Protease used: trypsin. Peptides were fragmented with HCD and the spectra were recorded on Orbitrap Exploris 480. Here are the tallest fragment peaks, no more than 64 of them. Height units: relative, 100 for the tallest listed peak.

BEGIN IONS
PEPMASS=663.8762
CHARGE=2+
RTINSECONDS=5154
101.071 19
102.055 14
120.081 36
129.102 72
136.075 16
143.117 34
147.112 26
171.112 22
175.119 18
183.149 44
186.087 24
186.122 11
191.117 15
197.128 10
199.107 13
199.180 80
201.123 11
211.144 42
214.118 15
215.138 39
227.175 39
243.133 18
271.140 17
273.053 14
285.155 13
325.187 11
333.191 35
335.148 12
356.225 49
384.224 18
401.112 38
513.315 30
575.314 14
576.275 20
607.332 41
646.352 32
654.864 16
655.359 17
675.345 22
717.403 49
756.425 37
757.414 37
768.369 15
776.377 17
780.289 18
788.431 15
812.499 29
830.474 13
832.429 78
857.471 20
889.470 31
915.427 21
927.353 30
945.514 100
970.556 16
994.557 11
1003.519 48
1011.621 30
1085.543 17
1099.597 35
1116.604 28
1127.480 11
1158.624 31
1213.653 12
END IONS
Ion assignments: y1 147.112, y2 333.191, y5 576.275, y6 675.345, y7 788.431, y8 889.470, y9 1003.519, y10 1116.604, y11 1213.653, y11^2+ 607.332, b2 211.144, b10 994.557, y1-H2O 129.102, a2 183.149, precursor-H2O^2+ 654.864, precursor-NH3^2+ 655.359, int PIN 325.187
Peptide call: LPINTLVGADWK - secure, 99%
PTMs: none | Calculated mass: 1325.7343 Da | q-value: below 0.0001 | Neutral mass: 1325.738 Da | Order not fixed by the main ion series: G8-D10
Apparently also in the isolation window: GIGGVIDGFPAGIR [z=2] - b2 171.112, y1 175.119, b4 285.155, b5 384.224, y5 513.315, y7 717.403, y8 832.429, y9 945.514, y12 1158.624